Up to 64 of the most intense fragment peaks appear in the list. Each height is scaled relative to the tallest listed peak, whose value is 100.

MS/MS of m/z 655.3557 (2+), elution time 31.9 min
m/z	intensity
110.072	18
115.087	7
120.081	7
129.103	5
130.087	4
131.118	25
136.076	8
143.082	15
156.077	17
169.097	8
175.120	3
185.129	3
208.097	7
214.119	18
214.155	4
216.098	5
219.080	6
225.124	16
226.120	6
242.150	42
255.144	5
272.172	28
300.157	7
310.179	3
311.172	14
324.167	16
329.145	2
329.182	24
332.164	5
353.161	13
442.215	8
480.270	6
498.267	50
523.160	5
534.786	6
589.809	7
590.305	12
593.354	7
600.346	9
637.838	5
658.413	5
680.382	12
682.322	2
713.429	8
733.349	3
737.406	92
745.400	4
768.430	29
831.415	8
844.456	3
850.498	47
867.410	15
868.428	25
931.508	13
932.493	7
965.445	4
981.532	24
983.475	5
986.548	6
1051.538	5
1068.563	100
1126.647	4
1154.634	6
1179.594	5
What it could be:
1) LQSMLGSLRPAH	confident
PTMs: none; Molecular formula: C56H96N18O16S; Theoretical neutral mass: 1308.6972 Da; Precursor error: -0.3 ppm; Share of listed intensity explained: 59%; Cleavages seen: 9 of 11; Protein match: Tetratricopeptide repeat protein 5 (TTC5, Q8N0Z6); Location: 289-300; Organism: Homo sapiens; Stretches of unproven order: L1-Q2, P10-A11
Matched peaks: 156.077 y1+ +H; 324.167 y3+ +PA; 480.270 y4+ +R; 593.354 y5+ +L; 680.382 y6+ +S; 737.406 y7+ +G; 850.498 y8+ +L; 981.532 y9+ +M; 1068.563 y10+ +S; 534.786 y10++; 242.150 b2+ +LQ; 329.182 b3+ +S; 986.548 b9+; 1154.634 b11+ +PA; 1051.538 y10-NH3+; 1179.594 y11-NH3+; 589.809 y11-H2O++; 590.305 y11-NH3++; 225.124 b2-NH3+; 311.172 b3-H2O+; 442.215 b4-H2O+; 214.155 a2+; 1126.647 a11+; 169.097 internal PA; 216.098 internal QS; 219.080 internal SM; 332.164 internal SML; 110.072 imm. H

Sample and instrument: The analysed material came from Homo sapiens. Fragmentation = HCD.